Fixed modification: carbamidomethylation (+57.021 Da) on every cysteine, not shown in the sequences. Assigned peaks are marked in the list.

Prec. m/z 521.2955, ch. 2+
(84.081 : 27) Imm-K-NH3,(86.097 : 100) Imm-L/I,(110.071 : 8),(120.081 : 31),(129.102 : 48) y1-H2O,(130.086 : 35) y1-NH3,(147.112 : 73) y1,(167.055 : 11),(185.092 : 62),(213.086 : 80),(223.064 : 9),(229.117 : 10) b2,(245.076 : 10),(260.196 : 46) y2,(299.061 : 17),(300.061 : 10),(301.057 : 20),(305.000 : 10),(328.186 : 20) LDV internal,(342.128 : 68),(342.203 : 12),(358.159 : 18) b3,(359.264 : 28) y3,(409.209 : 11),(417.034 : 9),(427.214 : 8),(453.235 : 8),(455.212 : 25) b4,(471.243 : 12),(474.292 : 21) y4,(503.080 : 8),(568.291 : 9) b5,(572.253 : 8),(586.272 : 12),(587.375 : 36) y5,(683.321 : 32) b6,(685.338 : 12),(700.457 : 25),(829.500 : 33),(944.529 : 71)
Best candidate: EVEPLDVIK
Confidence: confident
PTMs: none
Elemental formula: C47H80N10O16
Calculated mass: 1040.5754 Da
Precursor neutral mass: 1040.576 Da
Residues whose order the peaks leave open: E1-V2

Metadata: For digestion, trypsin was used. The fragmentation method was HCD, and the measurements were made on Q Exactive HF-X.